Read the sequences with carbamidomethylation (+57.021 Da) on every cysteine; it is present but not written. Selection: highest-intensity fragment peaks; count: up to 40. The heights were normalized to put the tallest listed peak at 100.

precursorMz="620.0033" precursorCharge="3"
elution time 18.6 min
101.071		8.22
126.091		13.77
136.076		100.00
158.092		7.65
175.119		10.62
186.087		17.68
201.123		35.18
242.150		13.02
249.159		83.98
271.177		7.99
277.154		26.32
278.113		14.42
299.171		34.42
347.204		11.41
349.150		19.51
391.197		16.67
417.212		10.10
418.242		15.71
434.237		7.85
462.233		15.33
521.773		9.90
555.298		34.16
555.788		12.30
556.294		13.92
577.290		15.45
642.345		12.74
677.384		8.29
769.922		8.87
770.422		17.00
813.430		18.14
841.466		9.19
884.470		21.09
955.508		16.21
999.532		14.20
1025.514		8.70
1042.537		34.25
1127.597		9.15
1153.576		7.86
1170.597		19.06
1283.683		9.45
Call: IYNALLQSAASK(+43.01)HAATR
Match confidence: 90%
Molecular formula: C80H132N26O25; Theoretical neutral mass: 1856.9857 Da; Mass error: +1.3 ppm; Bonds covered: 13 of 16; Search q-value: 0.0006; Source protein: ATP synthase gamma chain (atpG, Q9K4D4); Observed mass: 1856.988 Da
Ions assigned: 175.119 y_1, 347.204 y_3, 418.242 y_4, 555.298 y_5, 813.430 y_7, 884.470 y_8, 955.508 y_9, 1042.537 y_10, 521.773 y_10^2, 1170.597 y_11, 1283.683 y_12, 642.345 y_12^2, 277.154 b_2, 391.197 b_3, 462.233 b_4, 158.092 y_1-NH3, 1025.514 y_10-NH3, 1153.576 y_11-NH3, 577.290 y_11-NH3^2, 249.159 a_2, 434.237 a_4, 186.087 internal-NA, 242.150 internal-LQ, 278.113 internal-YN, 299.171 internal-NAL, 349.150 internal-YNA, 101.071 Imm-Q, 136.076 Imm-Y

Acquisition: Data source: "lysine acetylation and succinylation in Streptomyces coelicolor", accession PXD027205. The analysed material came from Streptomyces coelicolor. Mycelium from TSB with 50 mM glucose was lysed in urea buffer with deacetylase inhibitors, TCA-precipitated and trypsin-digested. Acetyl- or succinyl-lysine peptides were enriched with antibody beads and run by nanoLC-MS/MS, data-dependent top 20, on a Q Exactive Orbitrap. The sample: strain: M145; material: mycelium cells; medium: TSB with 50 mM glucose; time: log phase, 2 days. enzyme=trypsin. Acquisition details: instrument Q Exactive HF-X, fragmentation HCD.